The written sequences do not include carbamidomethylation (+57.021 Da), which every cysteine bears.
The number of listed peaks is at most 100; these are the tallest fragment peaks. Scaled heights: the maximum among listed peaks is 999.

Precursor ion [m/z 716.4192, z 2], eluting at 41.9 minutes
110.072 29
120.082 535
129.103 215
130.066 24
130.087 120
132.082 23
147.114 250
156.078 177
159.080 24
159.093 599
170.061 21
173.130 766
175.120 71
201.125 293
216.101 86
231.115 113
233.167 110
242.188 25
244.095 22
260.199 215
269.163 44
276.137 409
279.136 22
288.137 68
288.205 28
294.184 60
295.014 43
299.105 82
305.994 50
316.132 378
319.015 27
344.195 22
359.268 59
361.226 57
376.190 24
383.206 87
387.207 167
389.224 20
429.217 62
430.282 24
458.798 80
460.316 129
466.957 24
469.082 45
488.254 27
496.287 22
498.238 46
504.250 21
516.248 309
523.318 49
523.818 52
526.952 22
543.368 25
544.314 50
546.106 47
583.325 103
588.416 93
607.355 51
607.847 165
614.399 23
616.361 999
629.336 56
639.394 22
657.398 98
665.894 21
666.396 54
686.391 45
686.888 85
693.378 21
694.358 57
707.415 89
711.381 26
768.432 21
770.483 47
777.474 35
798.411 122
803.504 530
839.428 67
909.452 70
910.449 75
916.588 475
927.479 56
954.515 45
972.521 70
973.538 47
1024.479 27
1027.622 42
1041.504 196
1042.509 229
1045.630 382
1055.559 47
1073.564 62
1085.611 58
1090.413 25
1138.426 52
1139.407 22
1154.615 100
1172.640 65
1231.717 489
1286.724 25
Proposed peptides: {"TVWEISQKTVLK": "very strong"}
Mods: none; Molecular formula: C66H110N16O19; Monoisotopic mass: 1430.8133 Da; Precursor mass error: +7.4 ppm; Matched intensity: 65%; Source protein: Ribonucleoside-diphosphate reductase large subunit (RRM1, P23921); Position in protein: 682-693; Protein's organism: Homo sapiens; Neutral mass: 1430.824 Da; Residues whose order the peaks leave open: S6-Q7
What each peak is: y10++ 616.361; a2+ 173.130; imm(W) 159.093; y7+ 803.504; y10+ 1231.717; y8+ 916.588; y9+ 1045.630; WE internal 316.132; b4+ 516.248; b2+ 201.125; y1+ 147.114; y1-H2O+ 129.103; y2+ 260.199; b3+ 387.207; y10-NH3++ 607.847; y4+ 460.316; y1-NH3+ 130.087; y5+ 588.416; precursor-H2O++ 707.415; SQ internal 216.101; y8++ 458.798; b8+ 972.521; WE-CO internal 288.137; b10+ 1172.640; b9+ 1073.564; WEI internal 429.217; y3+ 359.268; b5+ 629.336; y9++ iso1 523.818; y10-H2O++ 607.355; y9++ 523.318; b9-H2O+ 1055.559; b4-H2O+ 498.238; b8-H2O+ 954.515; y9-H2O+ 1027.622; a4+ 488.254; y2-H2O+ 242.188; SQK internal 344.195; y11++ 665.894
Probably co-isolated: GAFIDQSQSLNIH (2+, m/z 715.36): y1+ 156.078; y2+ 269.163; b3+ 276.137; y3+ 383.206; b4+ 389.224; b5+ 504.250; y5+ 583.325; y6+ 711.381; y7+ 798.411; y9+ 1041.504

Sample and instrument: This one is from Homo sapiens. The proteins had been digested by trypsin. Fragmentation = HCD.